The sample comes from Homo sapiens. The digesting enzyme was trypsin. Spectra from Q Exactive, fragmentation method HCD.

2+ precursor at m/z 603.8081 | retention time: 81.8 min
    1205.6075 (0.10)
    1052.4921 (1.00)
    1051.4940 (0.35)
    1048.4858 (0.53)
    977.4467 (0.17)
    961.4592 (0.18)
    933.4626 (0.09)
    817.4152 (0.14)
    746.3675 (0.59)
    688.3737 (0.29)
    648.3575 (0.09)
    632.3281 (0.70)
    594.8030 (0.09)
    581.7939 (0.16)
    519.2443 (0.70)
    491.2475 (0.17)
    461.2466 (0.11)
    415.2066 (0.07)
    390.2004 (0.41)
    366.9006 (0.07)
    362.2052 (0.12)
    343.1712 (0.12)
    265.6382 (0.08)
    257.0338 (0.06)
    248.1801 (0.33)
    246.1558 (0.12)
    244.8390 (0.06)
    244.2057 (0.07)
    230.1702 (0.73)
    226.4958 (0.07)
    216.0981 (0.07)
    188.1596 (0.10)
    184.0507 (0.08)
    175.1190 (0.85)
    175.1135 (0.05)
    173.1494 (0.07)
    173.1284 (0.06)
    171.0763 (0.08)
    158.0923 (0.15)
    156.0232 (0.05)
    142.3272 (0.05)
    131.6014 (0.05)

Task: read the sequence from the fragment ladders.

The neutral mass calculated from the precursor m/z 603.8081 and charge 2+ is 1205.602 Da.

Reading from the C-terminal end, the y series starts at water plus a proton (19.018):
y1 175.1190: +156.1012 = R
y2 246.1558: +71.0368 = A
y4 461.2466: +215.0908 = a gap that may be N + T, or Q + S (this step gives no order)
y6 688.3737: +227.1271 = a gap that may be A + R, or L/I + N, or Q + V (this step gives no order)
y7 817.4152: +129.0415 = E
Remaining mass between the last y ion and MH+: 389.19 = C(+57.02) with the terminal +229.16

The b series goes from the N-terminus, and its starting value is a proton (1.007):
b1 390.2004: +389.1931 = C(+57.02) with the terminal +229.16
b2 519.2443: +129.0439 = E
b3 632.3281: +113.0838 = L/I
b4 746.3675: +114.0394 = N
b6 961.4592: +215.0917 = a gap that may be N + T, or Q + S (this step gives no order)
Spacing between the final b ion and MH+ minus water: 227.14 = a gap that may be A + R, or L/I + N, or Q + V (this step gives no order)

So far the sequence reads (tmt)-C(cam)ELN<215.0917>AR, with masses in place of the unread parts. Mass does not tell L from I, so L stands for either.

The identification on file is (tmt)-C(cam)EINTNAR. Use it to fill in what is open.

The gap of 215.0917 is TN, calculated 215.091.
Whole peptide: calculated 1205.603 Da, measured 1205.602.

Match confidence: very high
Labelled peaks: y1+ 175.12, cleaved tag 230.17, b3+ 632.33, b2+ 519.24, b4+ 746.37, b1+ 390.20, y6+ 688.37, b6+ 961.46, a2+ 491.25, y1-NH3+ 158.09, y7+ 817.42, y3-NH3+ 343.17, a1+ 362.21, y2+ 246.16, y4+ 461.25, a6+ 933.46, precursor-H2O++ 594.80, int(NT) 216.10